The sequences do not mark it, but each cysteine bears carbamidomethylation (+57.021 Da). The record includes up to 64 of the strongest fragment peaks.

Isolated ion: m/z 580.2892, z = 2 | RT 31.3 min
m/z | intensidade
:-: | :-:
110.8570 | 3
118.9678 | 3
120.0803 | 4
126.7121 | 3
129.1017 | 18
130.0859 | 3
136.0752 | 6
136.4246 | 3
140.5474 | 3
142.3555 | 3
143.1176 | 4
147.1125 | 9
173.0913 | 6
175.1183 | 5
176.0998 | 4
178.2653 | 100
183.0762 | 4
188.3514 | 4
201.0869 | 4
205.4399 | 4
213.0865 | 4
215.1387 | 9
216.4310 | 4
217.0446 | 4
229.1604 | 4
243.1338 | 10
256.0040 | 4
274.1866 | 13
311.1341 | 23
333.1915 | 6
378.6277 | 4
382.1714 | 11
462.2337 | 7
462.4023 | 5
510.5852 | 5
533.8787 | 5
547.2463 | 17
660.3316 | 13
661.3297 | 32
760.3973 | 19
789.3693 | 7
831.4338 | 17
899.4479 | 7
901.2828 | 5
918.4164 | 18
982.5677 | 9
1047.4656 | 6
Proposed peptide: EAQAVAQEWK - 99%
PTMs: none; Formula: C51H78N14O17; Error: -2.7 ppm; Intensity explained: 34%; Cleavages seen: 7 of 9; Protein: DIRAS family GTPase 1 (DIRAS1, A0A0A0MWM7); Position in protein: 134-143; Stretches of unproven order: E1-A2, A6-Q7
Identified fragments: y1 at 147.1125, y2 at 333.1915, y3 at 462.2337, y5 at 661.3297, y6 at 760.3973, y7 at 831.4338, b2 at 201.0869, y1-H2O at 129.1017, y1-NH3 at 130.0859, b2-H2O at 183.0762, b3-H2O at 311.1341, b4-H2O at 382.1714, a2 at 173.0913
Probable second peptide in the scan: IEEELGDEAR, 2+, precursor 580.77. Ions: y1 at 175.1183, b2 at 243.1338, y5 at 547.2463, y6 at 660.3316, y7 at 789.3693, y8 at 918.4164

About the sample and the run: Sample conditions: organism: Papio (baboon). The proteins underwent trypsin digestion. These are HCD spectra acquired on Orbitrap Fusion Lumos.